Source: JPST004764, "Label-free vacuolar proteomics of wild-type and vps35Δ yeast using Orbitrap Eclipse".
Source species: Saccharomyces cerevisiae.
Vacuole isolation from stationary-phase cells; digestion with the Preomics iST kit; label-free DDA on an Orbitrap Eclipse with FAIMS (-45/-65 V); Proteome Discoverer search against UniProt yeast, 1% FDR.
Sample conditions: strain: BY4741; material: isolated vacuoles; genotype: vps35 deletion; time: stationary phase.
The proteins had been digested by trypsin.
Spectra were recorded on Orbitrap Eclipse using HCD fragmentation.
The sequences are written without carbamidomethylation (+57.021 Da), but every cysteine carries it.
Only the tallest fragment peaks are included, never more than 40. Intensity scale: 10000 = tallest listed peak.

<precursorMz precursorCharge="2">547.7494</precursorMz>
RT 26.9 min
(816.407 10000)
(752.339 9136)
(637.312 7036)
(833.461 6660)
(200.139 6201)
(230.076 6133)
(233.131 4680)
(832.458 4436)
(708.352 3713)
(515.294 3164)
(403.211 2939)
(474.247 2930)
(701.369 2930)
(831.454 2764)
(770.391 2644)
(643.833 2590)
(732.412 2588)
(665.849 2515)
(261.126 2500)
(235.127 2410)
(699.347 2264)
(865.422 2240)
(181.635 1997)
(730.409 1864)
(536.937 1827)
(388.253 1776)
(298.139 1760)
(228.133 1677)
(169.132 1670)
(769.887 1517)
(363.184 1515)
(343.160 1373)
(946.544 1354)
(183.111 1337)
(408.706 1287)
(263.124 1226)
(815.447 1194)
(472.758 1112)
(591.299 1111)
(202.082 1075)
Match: DNIDYAPMR
Confidence: almost certain, 99%
PTMs: none | Chemical formula: C46H71N13O16S | Calculated monoisotopic mass: 1093.4862 Da | Error: -1.8 ppm | Explained intensity: 28% | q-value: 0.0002 | From protein: Nucleoporin NUP192 (NUP192, P47054) | Precursor neutral mass: 1093.484 Da
Peak labels:
- a2, 202.082
- b2, 230.076
- b3, 343.160
- y3, 403.211
- y4, 474.247
- y5, 637.312
- y6, 752.339
- y7, 865.422